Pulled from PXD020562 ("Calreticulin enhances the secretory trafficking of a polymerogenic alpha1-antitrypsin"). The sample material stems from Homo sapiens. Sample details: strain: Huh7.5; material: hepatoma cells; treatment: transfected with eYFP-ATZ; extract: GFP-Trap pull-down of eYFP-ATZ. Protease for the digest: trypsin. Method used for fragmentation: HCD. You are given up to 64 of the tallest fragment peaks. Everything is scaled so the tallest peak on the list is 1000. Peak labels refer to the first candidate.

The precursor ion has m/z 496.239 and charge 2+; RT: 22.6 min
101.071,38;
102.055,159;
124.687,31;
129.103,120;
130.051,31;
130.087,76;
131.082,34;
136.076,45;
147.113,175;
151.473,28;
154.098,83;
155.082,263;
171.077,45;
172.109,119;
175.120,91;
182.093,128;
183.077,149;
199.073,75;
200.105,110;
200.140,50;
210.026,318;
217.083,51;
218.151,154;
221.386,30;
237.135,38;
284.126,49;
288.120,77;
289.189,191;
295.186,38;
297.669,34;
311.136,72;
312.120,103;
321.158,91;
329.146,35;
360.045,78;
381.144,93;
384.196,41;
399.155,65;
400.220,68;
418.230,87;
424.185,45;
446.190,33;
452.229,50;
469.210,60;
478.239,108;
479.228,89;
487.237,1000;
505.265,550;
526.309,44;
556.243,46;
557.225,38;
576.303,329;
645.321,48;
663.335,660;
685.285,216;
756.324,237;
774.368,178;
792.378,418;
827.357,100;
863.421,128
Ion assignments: 147.113 = y1 +K | 218.151 = y2 +A | 289.189 = y3 +A | 418.230 = y4 +E | 505.265 = y5 +S | 576.303 = y6 +A | 663.335 = y7 +S | 792.378 = y8 +E | 863.421 = y9 +A | 200.105 = b2 +QA | 329.146 = b3 +E | 129.103 = y1-H2O | 130.087 = y1-NH3 | 200.140 = y2-H2O | 400.220 = y4-H2O | 645.321 = y7-H2O | 774.368 = y8-H2O | 182.093 = b2-H2O | 183.077 = b2-NH3 | 311.136 = b3-H2O | 312.120 = b3-NH3 | 399.155 = b4-NH3 | 469.210 = b5-H2O | 556.243 = b6-H2O | 557.225 = b6-NH3 | 685.285 = b7-H2O | 756.324 = b8-H2O | 827.357 = b9-H2O | 101.071 = a1 | 172.109 = a2 | 487.237 = precursor-H2O(2+) | 199.073 = internal ES-H2O | 217.083 = internal ES | 288.120 = internal AES | 102.055 = immonium E
Candidates, best first:
1. QAESASEAAK: 99%
PTMs: none; Theoretical neutral mass: 990.4618 Da; Share of listed intensity explained: 77%; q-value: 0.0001; Protein: B-cell receptor-associated protein 31 (BCAP31, P51572); Taxon: Homo sapiens; Measured neutral mass: 990.463 Da; Order taken from the database: none